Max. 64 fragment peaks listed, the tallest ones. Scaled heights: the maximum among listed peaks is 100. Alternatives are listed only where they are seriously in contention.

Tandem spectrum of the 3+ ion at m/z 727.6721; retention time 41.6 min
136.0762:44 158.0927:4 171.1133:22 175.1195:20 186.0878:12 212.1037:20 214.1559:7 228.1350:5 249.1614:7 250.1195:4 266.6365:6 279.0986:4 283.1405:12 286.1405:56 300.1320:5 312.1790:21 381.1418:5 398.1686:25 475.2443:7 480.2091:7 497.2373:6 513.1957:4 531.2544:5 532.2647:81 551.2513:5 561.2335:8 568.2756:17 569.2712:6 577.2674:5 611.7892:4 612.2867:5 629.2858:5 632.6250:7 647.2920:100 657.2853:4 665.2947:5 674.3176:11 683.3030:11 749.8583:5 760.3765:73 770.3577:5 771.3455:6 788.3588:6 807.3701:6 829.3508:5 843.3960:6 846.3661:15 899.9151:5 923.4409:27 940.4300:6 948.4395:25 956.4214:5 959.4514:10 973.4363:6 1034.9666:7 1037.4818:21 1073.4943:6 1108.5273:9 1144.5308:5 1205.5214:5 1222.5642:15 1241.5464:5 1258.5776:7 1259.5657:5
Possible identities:
1. LGDPNADYINANYIDGYHR	secure, 99%
Mods: none | Chemical formula: C96H137N27O32 | Theoretical neutral mass: 2179.9923 Da | Share of listed intensity explained: 88% | Cleavages seen: 17 of 18 | Protein: Receptor-type tyrosine-protein phosphatase U (PTPRU, Q92729) | Protein's organism: Homo sapiens | Measured neutral mass: 2179.994 Da
What each peak is: 175.1195 (y1); 312.1790 (y2); 475.2443 (y3); 532.2647 (y4); 266.6365 (y4^2); 647.2920 (y5); 760.3765 (y6); 923.4409 (y7); 1037.4818 (y8); 1108.5273 (y9); 1222.5642 (y10); 611.7892 (y10^2); 749.8583 (y12^2); 807.3701 (y13^2); 899.9151 (y15^2); 948.4395 (y16^2); 632.6250 (y16^3); 171.1133 (b2); 286.1405 (b3); 497.2373 (b5); 568.2756 (b6); 683.3030 (b7); 846.3661 (b8); 959.4514 (b9); 1073.4943 (b10); 1144.5308 (b11); 1258.5776 (b12); 158.0927 (y1-17); 629.2858 (y5-18); 480.2091 (b5-17); 551.2513 (b6-17); 665.2947 (b7-18); 1241.5464 (b12-17); 186.0878 (int NA); 212.1037 (int PN); 228.1350 (int IN); 279.0986 (int DY); 283.1405 (int PNA); 300.1320 (int NAN); 398.1686 (int DPNA); 561.2335 (int PNADY); 674.3176 (int PNADYI); 136.0762 (immonium Y); 612.2867 (y10^2 iso1)

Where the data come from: Species: Homo sapiens. Dissociation method: HCD.